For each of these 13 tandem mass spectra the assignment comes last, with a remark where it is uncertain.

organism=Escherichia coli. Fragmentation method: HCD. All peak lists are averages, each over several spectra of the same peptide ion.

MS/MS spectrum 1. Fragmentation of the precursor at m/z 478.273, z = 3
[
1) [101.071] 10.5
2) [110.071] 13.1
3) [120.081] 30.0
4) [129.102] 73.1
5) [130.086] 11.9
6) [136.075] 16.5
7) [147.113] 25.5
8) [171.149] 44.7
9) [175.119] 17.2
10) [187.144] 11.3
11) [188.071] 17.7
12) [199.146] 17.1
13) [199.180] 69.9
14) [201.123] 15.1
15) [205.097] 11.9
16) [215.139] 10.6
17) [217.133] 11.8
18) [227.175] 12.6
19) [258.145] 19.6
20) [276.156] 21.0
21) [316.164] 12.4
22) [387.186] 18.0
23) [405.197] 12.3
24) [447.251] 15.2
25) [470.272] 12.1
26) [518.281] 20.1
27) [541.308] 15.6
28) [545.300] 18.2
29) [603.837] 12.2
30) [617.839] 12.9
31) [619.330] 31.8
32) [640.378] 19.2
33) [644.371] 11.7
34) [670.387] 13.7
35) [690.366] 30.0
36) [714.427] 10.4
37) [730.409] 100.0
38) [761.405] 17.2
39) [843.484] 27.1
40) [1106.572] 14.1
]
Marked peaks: 147.113 is y1 +K, 276.156 is y2 +E, 405.197 is y3 +E, 518.281 is y4 +L, 619.330 is y5 +T, 690.366 is y6 +A, 761.405 is y7 +A, 1106.572 is y10 +PFT, 617.839 is y11^2 +K, 199.146 is b2 +VV, 129.102 is y1-H2O, 130.086 is y1-NH3, 258.145 is y2-H2O, 387.186 is y3-H2O, 171.149 is a2, 120.081 is imm. F
Likeliest peptide: VVKPFTAATLEEK (prob. 0.99)

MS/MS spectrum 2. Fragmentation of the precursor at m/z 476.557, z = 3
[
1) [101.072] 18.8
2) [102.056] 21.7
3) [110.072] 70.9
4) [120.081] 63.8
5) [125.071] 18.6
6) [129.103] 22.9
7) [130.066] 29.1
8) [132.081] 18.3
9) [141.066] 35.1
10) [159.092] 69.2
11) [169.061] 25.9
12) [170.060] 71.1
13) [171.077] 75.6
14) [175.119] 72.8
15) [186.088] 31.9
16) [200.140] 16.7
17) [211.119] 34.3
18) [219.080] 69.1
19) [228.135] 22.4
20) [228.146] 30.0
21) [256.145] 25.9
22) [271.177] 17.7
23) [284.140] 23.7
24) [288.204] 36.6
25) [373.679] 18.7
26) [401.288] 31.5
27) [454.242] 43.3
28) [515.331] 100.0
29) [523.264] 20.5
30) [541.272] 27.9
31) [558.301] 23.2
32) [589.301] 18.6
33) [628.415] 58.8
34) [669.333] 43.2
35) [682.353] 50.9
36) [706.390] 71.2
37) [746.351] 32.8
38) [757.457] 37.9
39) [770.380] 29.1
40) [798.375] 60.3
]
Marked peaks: 175.119 is y1 +R, 746.351 is y6, 373.679 is y6^2, 682.353 is y6-CH4SO, 102.056 is imm. E, 110.072 is imm. H, 159.092 is imm. W
Likeliest peptide: WNMLHPM[Oxidation]ETPR (prob. 0.60) / anything else (prob. 0.40)

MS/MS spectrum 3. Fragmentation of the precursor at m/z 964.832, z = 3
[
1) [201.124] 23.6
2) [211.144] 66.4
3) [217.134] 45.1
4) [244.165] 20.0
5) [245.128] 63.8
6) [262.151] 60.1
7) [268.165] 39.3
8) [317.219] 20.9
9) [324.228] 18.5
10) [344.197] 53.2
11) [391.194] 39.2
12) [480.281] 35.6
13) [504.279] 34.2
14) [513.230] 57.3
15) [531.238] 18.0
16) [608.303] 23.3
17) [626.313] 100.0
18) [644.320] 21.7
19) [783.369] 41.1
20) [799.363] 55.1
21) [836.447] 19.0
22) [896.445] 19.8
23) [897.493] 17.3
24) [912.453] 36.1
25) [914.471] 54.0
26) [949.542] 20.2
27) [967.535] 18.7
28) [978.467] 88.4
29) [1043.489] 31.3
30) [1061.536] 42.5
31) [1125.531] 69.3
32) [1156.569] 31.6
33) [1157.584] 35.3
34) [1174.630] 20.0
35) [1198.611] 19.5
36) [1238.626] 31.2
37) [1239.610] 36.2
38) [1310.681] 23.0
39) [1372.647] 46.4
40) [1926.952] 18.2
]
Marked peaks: 262.151 is y2 +SR, 391.194 is y3 +E, 504.279 is y4 +L, 978.467 is y9, 1125.531 is y10 +F, 1238.626 is y11 +L, 897.493 is b9, 1198.611 is b12 +AN[Deamidated]D, 245.128 is y2-NH3, 914.471 is y9-CH4SO, 1061.536 is y10-CH4SO, 1174.630 is y11-CH4SO, 896.445 is y16-H2O^2, 268.165 is b3-H2O, 344.197 is int PFV, 1239.610 is y11+i
Likeliest peptide: VVSIGDINVAN[Deamidated]DLPFVLFGGM[Oxidation]NVLESR (prob. 0.80) / VVSIGDIN[Deamidated]VANDLPFVLFGGM[Oxidation]NVLESR (prob. 0.10)

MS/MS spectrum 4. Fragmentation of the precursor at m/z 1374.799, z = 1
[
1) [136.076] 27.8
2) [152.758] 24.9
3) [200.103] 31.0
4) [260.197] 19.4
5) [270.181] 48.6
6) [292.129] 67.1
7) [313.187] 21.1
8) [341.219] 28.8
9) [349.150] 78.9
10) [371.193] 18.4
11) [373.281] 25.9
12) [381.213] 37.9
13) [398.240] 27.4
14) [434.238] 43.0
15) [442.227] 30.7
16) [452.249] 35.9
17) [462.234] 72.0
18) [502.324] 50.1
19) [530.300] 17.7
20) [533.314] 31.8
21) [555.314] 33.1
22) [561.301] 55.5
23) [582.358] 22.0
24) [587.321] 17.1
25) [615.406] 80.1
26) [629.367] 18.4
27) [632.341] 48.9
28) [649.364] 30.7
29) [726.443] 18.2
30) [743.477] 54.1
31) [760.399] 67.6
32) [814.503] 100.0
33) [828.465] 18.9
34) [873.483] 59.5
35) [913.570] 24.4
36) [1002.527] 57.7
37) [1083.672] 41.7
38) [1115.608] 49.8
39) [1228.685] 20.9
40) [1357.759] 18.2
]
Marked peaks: 260.197 is y2 +LK, 373.281 is y3 +L, 502.324 is y4 +E, 615.406 is y5 +I, 814.503 is y7 +AQ, 913.570 is y8 +V, 1083.672 is y10 +GL, 292.129 is b2 +YQ, 349.150 is b3 +G, 462.234 is b4 +L, 561.301 is b5 +V, 632.341 is b6 +A, 760.399 is b7 +Q, 873.483 is b8 +I, 1002.527 is b9 +E, 1115.608 is b10 +L, 1228.685 is b11 +L, 726.443 is y6-NH3, 434.238 is a4, 533.314 is a5, 1357.759 is p-NH3, 200.103 is int AQ, 270.181 is int GLV, 313.187 is int AQI, 341.219 is int GLVA, 371.193 is int QIE, 398.240 is int QGLV, 442.227 is int AQIE, 136.076 is imm. Y
Likeliest peptide: YQGLVAQIELLK (prob. 0.99)

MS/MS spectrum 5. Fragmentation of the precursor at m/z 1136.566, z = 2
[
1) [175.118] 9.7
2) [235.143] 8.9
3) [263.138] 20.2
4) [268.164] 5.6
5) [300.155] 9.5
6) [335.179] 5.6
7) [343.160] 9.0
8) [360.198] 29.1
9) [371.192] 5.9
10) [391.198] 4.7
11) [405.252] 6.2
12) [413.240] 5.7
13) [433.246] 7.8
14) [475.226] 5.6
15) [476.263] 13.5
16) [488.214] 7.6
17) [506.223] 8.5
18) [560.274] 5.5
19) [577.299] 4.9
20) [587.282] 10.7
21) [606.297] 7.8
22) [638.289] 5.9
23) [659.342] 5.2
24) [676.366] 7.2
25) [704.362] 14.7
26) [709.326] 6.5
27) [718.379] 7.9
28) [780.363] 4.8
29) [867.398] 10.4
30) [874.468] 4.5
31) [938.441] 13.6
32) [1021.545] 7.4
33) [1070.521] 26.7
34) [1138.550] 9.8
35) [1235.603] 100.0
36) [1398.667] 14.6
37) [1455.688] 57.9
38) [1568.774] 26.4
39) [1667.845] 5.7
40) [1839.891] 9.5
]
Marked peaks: 175.118 is y1 +R, 360.198 is y3 +QG, 475.226 is y4 +D, 638.289 is y5 +Y, 709.326 is y6 +A, 780.363 is y7 +A, 867.398 is y8 +S, 938.441 is y9 +A, 1138.550 is y11 +SL, 1235.603 is y12 +P, 1398.667 is y13 +Y, 1455.688 is y14 +G, 1568.774 is y15 +I, 1667.845 is y16 +V, 1839.891 is y18 +GD, 263.138 is b2 +VY, 433.246 is b4 +AV, 704.362 is b7 +GDV, 874.468 is b9 +IG, 587.282 is b6-H2O, 235.143 is a2, 405.252 is a4, 676.366 is a7, 343.160 is int AVGD, 371.192 is int VGDV, 391.198 is int YAVG
Likeliest peptide: VYAVGDVIGYPSLASAAYDQGR (prob. 0.99)

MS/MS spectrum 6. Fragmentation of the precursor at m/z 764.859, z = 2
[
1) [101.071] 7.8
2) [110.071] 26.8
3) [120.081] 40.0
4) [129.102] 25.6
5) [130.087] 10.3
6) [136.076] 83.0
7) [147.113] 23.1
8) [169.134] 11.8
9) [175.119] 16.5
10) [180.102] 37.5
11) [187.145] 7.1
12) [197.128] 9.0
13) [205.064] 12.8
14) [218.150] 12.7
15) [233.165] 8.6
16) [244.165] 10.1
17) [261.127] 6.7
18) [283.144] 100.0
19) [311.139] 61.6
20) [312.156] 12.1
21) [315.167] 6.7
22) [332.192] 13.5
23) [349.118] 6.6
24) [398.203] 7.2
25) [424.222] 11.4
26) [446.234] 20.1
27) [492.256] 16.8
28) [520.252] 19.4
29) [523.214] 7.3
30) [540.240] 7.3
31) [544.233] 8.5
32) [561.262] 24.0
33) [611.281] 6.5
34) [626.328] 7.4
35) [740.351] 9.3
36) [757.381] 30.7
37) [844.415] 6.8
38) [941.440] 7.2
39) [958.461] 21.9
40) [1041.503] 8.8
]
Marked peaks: 147.113 is y1 +K, 218.150 is y2 +A, 332.192 is y3 +N, 446.234 is y4 +N, 561.262 is y5 +D, 757.381 is y7 +PV, 844.415 is y8 +S, 958.461 is y10 +GG, 311.139 is b2 +YF, 424.222 is b3 +L, 129.102 is y1-H2O, 130.087 is y1-NH3, 315.167 is y3-NH3, 544.233 is y5-NH3, 740.351 is y7-NH3, 941.440 is y10-NH3, 1041.503 is y11-CH4SO, 283.144 is a2, 169.134 is int PV-CO, 197.128 is int PV, 205.064 is int M[Oxidation]G, 261.127 is int LM[Oxidation], 312.156 is int PVD, 349.118 is int M[Oxidation]GGS, 540.240 is int PVDNN, 611.281 is int PVDNNA, 120.081 is imm. F, 136.076 is imm. Y
Likeliest peptide: YFLM[Oxidation]GGSPVDNNAK (prob. 0.99)

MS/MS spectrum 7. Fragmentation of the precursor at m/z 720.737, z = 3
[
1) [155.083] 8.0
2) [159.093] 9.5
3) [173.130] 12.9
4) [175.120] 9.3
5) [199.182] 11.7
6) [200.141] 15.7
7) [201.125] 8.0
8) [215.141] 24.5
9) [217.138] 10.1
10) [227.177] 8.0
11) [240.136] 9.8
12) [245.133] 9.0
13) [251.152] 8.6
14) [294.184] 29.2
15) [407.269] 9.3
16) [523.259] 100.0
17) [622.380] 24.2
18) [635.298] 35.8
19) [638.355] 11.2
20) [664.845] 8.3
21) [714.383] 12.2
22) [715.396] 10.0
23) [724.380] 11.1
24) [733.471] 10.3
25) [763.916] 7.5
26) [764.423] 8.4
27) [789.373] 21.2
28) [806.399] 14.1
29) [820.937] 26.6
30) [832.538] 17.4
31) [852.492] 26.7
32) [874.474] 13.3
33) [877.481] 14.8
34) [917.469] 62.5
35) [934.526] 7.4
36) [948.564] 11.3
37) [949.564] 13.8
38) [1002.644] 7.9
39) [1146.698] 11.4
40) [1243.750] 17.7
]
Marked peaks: 294.184 is y2 +FK, 407.269 is y3 +L, 733.471 is y6 +VNI, 832.538 is y7 +V, 1002.644 is y9 +GI, 1146.698 is y11 +GS, 1243.750 is y12 +P, 622.380 is y12^2, 635.298 is b4, 789.373 is b6 +PG, 917.469 is b7 +K, 664.845 is b12^2, 714.383 is b13^2 +V, 763.916 is b14^2 +V, 820.937 is b15^2 +N, 877.481 is b16^2 +I, 155.083 is int PG, 199.182 is int IL-CO, 227.177 is int IL, 159.093 is imm. W, 764.423 is b14^2+i
Likeliest peptide: WRYEPGKPGSGIVVNILFK (prob. 0.99)

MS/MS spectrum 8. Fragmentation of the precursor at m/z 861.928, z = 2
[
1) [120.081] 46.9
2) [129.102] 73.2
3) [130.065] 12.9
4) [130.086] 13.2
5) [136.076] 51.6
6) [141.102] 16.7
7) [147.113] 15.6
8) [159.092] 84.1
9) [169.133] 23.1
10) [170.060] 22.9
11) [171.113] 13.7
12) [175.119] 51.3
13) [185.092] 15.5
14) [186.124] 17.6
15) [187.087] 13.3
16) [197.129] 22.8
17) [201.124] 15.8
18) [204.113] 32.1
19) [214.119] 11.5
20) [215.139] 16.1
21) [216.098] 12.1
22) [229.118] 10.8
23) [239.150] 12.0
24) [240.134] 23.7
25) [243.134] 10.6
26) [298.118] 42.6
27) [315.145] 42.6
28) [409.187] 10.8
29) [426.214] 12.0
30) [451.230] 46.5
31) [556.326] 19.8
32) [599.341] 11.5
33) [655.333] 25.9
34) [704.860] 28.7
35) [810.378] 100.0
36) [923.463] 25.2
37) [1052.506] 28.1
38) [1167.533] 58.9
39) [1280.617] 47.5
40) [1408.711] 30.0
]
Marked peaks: 175.119 is y1 +R, 451.230 is y3 +FE, 810.378 is y6 +PFD, 923.463 is y7 +I, 1052.506 is y8 +E, 1167.533 is y9 +D, 1280.617 is y10 +I, 1408.711 is y11 +K, 704.860 is y11^2, 315.145 is b2 +WQ, 556.326 is b4 +KI, 298.118 is b2-NH3, 426.214 is b3-NH3, 201.124 is int ID-CO, 215.139 is int EI-CO, 229.118 is int ID, 243.134 is int EI, 120.081 is imm. F, 159.092 is imm. W
Likeliest peptide: WQKIDEIPFDFER (prob. 0.99)

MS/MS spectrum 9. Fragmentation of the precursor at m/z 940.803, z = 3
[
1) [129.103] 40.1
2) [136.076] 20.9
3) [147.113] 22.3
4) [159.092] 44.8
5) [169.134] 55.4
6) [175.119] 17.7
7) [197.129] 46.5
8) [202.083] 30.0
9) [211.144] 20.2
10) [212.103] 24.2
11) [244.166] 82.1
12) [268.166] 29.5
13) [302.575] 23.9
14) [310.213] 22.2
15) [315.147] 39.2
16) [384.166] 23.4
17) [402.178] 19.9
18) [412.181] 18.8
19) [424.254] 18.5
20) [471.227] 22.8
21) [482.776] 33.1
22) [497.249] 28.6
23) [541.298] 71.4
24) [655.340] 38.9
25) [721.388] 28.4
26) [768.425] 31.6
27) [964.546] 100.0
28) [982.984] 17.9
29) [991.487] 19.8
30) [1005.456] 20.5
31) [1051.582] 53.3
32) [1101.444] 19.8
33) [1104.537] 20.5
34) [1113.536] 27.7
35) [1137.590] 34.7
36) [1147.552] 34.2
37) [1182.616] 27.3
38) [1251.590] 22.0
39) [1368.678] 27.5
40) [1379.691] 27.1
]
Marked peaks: 147.113 is y1 +K, 244.166 is y2 +P, 541.298 is y5 +PAE, 655.340 is y6 +N, 768.425 is y7 +I, 964.546 is y9 +PV, 482.776 is y9^2, 1051.582 is y10 +S, 1182.616 is y11 +M, 1368.678 is y13 +GE, 982.984 is y19^2, 315.147 is b2 +WQ, 402.178 is b3 +S, 129.103 is y1-H2O, 384.166 is b3-H2O, 497.249 is b4-H2O, 169.134 is int PV-CO, 197.129 is int PV, 211.144 is int LP, 212.103 is int NP, 268.166 is int PVA, 310.213 is int PVI, 412.181 is int NPAE, 424.254 is int PVIN, 471.227 is int PMLE, 159.092 is imm. W
Likeliest peptide: WQSLPMLEQ[Deamidated]PVAAGEMSPVINPAEPK (prob. 0.90)

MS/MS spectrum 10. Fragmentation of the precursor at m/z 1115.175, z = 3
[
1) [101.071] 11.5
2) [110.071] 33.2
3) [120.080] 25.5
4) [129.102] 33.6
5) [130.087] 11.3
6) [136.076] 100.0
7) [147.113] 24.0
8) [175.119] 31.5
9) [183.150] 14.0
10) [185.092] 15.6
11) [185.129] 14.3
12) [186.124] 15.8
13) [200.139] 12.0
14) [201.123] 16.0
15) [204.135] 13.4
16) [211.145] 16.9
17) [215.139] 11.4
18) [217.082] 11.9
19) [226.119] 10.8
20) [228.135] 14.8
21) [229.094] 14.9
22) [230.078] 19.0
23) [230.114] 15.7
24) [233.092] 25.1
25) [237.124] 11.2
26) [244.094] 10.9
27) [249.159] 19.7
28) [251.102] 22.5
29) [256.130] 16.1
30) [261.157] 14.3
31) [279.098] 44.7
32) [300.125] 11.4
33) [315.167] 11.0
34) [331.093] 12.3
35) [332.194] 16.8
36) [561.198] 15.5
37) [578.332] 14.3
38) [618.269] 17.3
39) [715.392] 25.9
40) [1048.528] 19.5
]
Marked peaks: 147.113 is y1 +K, 261.157 is y2 +N, 332.194 is y3 +A, 578.332 is y5 +FV, 715.392 is y6 +H, 1048.528 is y9 +FAD, 279.098 is b2 +YD, 129.102 is y1-H2O, 130.087 is y1-NH3, 315.167 is y3-NH3, 561.198 is b5-H2O, 251.102 is a2, 185.129 is int LA, 200.139 is int NI-CO, 201.123 is int TV, 217.082 is int SE, 228.135 is int NI, 230.078 is int N[Deamidated]N, 230.114 is int TQ, 233.092 is int MT, 244.094 is int QN[Deamidated], 101.071 is imm. Q, 110.071 is imm. H, 120.080 is imm. F, 136.076 is imm. Y
Likeliest peptide: YDAN[Deamidated]NIYLATTYSETQN[Deamidated]MTVFADHFVANK (prob. 0.30) / YDANN[Deamidated]IYLATTYSETQN[Deamidated]MTVFADHFVANK (prob. 0.25) / YDAN[Deamidated]N[Deamidated]IYLATTYSETQNMTVFADHFVANK (prob. 0.25) / anything else (prob. 0.20)

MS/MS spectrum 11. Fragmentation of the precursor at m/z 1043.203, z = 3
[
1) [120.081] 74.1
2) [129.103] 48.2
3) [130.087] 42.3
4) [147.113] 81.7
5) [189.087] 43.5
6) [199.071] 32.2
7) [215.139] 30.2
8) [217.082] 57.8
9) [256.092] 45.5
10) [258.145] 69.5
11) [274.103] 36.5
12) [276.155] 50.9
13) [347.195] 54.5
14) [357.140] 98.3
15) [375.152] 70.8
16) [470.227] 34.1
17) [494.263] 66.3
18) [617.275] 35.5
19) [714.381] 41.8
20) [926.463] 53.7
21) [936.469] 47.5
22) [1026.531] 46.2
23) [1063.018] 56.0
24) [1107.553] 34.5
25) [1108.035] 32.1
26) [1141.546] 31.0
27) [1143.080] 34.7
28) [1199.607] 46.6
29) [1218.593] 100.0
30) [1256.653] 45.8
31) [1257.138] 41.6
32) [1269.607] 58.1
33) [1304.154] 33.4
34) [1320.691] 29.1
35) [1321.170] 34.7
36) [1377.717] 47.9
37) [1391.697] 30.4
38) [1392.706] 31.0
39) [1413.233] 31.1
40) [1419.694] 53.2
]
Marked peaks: 147.113 is y1 +K, 276.155 is y2 +E, 347.195 is y3 +A, 494.263 is y4 +F, 1107.553 is y20^2, 1143.080 is y21^2 +A, 1199.607 is y22^2 +I, 1320.691 is y24^2 +EI, 217.082 is b2 +DT, 274.103 is b3 +G, 375.152 is b4 +T, 617.275 is b6 +IE, 129.103 is y1-H2O, 130.087 is y1-NH3, 258.145 is y2-H2O, 199.071 is b2-H2O, 256.092 is b3-H2O, 357.140 is b4-H2O, 470.227 is b5-H2O, 189.087 is a2, 215.139 is int TI, 120.081 is imm. F
Likeliest peptide: DTGTIEIIAPLSGEIVNIED[Carboxy]VPDVVFAEK (prob. 0.90)

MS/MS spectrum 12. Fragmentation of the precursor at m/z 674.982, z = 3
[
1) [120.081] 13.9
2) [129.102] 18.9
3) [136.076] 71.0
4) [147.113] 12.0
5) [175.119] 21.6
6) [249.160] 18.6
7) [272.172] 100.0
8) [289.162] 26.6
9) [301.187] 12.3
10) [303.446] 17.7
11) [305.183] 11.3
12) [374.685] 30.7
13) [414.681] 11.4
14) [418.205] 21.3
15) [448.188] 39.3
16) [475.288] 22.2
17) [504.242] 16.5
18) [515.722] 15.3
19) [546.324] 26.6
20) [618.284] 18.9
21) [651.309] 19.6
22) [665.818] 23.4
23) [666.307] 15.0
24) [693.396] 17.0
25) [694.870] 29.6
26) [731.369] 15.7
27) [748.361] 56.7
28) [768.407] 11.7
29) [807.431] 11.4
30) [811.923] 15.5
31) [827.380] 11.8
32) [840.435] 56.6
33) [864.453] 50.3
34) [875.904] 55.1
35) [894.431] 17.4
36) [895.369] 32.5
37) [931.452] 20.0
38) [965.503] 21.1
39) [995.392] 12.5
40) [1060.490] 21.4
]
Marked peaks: 147.113 is y1 +K, 305.183 is y3 +GT, 475.288 is y5 +GL, 546.324 is y6 +A, 693.396 is y7 +F, 807.431 is y8 +N, 864.453 is y9 +G, 965.503 is y10 +T, 895.369 is b7, 448.188 is b7^2, 129.102 is y1-H2O, 249.160 is a2, 120.081 is imm. F, 136.076 is imm. Y
Likeliest peptide: YIHHDNDYTGNFAGLGTK (prob. 0.99)

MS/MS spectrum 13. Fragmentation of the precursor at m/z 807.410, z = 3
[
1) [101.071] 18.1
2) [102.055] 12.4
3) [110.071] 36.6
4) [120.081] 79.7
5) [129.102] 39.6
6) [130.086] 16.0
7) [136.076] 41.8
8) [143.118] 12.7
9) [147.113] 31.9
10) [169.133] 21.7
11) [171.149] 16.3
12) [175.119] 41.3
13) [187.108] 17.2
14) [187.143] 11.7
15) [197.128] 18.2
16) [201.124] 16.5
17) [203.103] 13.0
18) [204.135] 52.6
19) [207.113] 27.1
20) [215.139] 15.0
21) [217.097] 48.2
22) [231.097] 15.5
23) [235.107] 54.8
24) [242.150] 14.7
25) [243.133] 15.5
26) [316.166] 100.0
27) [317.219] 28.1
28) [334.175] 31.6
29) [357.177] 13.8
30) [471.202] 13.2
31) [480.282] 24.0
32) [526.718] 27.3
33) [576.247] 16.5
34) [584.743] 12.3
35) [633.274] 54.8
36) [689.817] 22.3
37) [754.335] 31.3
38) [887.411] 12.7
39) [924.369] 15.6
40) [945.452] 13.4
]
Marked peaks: 147.113 is y1 +K, 204.135 is y2 +G, 317.219 is y3 +L, 480.282 is y4 +Y, 235.107 is b2 +FS, 334.175 is b3 +V, 129.102 is y1-H2O, 130.086 is y1-NH3, 187.108 is y2-NH3, 217.097 is b2-H2O, 316.166 is b3-H2O, 207.113 is a2, 169.133 is int VP-CO, 197.128 is int VP, 215.139 is int LE-CO, 243.133 is int LE, 357.177 is int NLE, 101.071 is imm. Q, 102.055 is imm. E, 110.071 is imm. H, 120.081 is imm. F, 136.076 is imm. Y
Likeliest peptide: FSVVPPGT[Hex]GICHQVNLEYLGK (prob. 0.90)